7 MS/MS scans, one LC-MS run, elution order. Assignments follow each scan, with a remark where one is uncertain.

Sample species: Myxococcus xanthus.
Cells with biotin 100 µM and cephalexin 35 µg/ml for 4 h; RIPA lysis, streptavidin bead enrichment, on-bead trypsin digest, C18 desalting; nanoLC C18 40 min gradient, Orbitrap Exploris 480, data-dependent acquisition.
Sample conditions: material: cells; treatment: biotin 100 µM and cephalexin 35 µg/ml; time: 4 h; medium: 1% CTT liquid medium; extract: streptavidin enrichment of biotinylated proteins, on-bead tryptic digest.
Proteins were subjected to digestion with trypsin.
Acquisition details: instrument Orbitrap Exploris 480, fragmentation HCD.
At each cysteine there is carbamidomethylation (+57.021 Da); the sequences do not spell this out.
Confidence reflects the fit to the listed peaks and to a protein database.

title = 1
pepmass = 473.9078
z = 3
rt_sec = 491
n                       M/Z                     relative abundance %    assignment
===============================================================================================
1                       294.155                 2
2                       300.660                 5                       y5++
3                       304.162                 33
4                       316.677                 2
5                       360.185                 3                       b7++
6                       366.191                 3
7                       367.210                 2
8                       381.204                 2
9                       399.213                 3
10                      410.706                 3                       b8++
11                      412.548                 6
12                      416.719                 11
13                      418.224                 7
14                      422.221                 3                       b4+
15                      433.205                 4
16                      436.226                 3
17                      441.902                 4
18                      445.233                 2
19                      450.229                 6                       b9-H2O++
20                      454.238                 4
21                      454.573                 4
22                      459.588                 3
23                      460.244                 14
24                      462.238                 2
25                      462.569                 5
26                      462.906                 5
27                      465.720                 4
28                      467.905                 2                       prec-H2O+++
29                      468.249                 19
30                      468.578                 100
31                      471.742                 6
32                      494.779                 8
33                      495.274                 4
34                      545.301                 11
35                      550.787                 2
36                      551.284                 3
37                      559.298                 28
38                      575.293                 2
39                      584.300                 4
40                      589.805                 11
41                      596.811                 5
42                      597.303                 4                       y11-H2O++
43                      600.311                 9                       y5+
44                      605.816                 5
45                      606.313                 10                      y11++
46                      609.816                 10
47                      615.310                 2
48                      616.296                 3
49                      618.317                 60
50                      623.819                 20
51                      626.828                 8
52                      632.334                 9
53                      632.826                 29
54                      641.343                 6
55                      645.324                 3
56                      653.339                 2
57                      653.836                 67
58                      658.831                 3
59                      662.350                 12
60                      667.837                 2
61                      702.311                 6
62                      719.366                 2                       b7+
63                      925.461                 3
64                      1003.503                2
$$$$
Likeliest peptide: AHGREPATPEQAR (0.90)

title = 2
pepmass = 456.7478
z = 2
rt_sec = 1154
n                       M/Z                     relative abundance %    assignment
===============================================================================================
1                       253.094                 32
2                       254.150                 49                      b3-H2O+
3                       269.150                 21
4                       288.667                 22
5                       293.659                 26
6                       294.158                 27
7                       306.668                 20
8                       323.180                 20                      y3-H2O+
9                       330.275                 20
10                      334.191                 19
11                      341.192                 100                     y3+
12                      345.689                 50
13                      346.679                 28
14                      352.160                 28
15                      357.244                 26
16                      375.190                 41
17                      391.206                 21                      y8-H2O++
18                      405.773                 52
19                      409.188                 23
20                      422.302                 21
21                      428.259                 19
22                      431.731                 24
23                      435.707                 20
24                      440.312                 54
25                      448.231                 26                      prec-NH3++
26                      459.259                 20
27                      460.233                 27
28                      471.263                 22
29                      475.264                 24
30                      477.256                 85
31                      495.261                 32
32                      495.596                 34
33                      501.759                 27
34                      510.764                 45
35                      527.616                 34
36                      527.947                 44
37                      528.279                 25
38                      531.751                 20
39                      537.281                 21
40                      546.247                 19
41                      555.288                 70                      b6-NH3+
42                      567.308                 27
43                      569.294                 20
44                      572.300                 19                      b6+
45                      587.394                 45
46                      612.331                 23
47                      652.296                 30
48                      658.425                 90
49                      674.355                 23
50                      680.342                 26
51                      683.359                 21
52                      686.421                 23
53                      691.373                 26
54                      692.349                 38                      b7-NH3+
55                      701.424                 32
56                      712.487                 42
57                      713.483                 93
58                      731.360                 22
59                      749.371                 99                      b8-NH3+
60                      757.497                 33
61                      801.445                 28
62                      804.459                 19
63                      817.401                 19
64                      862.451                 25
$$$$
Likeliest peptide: LGTTQAHGK (0.60)

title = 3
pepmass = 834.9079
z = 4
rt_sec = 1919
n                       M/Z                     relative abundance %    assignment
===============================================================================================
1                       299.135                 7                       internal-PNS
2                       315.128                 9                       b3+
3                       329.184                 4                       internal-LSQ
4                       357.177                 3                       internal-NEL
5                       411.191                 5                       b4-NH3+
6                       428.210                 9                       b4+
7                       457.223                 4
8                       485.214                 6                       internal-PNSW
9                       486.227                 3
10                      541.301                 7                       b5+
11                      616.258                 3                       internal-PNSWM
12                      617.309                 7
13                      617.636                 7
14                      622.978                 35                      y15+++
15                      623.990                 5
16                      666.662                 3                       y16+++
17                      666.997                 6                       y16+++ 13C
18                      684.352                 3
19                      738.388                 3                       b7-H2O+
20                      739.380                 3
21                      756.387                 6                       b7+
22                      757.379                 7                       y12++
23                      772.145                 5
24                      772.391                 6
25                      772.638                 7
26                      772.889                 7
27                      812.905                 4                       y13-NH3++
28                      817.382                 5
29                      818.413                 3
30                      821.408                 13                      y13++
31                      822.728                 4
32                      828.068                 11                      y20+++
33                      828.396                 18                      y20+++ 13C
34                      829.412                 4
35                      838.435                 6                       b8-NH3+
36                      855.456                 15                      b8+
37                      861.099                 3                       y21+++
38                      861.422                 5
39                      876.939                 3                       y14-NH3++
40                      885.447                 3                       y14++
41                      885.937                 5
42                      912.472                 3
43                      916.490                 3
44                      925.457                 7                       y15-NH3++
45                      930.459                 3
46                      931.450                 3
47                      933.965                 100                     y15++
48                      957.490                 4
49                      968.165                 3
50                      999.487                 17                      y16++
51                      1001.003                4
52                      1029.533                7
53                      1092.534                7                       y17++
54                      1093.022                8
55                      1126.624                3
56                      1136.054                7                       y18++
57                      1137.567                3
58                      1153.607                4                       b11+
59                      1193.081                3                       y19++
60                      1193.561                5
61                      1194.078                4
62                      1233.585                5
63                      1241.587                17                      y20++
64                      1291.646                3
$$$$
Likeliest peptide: ANELLSQVPNSWMPQQFENEANIEVHRR (0.90)

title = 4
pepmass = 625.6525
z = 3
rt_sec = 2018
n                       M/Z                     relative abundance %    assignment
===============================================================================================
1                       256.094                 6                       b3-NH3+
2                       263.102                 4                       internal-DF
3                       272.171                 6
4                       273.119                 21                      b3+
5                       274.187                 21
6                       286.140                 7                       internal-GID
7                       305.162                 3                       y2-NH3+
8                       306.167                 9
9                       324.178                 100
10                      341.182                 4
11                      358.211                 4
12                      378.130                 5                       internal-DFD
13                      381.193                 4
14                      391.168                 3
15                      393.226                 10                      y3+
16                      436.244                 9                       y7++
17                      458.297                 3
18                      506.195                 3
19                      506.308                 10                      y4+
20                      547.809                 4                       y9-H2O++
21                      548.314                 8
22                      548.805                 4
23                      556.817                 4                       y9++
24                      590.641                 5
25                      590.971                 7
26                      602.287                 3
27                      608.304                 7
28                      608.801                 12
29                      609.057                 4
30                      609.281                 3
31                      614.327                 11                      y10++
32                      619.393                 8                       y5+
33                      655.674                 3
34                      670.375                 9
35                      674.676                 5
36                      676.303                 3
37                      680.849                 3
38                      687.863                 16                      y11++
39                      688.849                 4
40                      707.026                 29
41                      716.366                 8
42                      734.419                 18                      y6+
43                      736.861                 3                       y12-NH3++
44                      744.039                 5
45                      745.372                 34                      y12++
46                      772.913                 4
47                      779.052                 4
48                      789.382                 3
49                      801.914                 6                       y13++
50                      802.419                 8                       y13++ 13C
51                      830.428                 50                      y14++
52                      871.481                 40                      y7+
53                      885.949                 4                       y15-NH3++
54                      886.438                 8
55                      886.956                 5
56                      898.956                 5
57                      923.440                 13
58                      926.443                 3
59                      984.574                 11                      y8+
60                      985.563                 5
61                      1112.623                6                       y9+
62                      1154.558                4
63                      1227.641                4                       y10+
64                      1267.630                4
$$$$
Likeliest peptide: SQGIDFDQIHDIIAFR (0.99)

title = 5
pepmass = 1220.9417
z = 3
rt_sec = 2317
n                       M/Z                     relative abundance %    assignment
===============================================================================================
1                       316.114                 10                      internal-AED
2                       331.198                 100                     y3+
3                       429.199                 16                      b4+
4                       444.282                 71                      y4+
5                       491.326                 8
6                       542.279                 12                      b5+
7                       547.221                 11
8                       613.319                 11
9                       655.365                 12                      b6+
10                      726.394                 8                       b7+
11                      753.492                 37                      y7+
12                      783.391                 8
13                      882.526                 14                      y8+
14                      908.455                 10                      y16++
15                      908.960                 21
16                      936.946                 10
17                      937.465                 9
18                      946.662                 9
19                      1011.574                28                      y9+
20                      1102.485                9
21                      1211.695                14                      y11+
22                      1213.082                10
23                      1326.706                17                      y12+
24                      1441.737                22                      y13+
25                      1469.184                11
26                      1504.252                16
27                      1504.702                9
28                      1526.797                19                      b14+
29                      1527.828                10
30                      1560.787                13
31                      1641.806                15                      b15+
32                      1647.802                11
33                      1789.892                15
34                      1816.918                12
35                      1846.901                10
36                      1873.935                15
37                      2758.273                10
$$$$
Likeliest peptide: LAEDLLADIDKETVDFGPNYDDSLEEPLVLPSK (0.90)

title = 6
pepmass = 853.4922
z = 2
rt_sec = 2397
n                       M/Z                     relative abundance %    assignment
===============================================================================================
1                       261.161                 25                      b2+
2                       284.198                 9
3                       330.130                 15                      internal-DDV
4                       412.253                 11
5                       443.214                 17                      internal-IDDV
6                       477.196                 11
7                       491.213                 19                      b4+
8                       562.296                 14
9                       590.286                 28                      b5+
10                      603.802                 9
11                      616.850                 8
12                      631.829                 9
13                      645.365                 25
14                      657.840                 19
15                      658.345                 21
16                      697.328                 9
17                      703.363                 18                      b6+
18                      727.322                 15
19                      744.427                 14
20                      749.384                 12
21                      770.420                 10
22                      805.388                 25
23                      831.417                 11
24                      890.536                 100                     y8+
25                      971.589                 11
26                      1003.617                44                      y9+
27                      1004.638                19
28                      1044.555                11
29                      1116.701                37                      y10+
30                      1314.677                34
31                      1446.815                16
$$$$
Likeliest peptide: FIDDVLIPTSFVLVK (0.90)

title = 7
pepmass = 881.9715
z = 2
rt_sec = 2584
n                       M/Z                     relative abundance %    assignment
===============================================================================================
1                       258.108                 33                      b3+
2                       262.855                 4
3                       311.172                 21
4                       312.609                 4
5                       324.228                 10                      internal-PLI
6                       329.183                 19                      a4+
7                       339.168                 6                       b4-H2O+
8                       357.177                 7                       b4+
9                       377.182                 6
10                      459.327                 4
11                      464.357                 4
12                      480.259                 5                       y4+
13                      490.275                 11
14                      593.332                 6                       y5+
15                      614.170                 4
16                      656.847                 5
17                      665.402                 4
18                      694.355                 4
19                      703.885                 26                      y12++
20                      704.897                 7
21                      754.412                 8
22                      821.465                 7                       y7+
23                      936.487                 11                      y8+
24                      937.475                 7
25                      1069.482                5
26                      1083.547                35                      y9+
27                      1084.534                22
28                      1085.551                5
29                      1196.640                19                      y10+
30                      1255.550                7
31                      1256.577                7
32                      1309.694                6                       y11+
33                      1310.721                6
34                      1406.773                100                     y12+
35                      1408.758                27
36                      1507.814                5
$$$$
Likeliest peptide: EAGVPLIFDEVITGFR (0.99)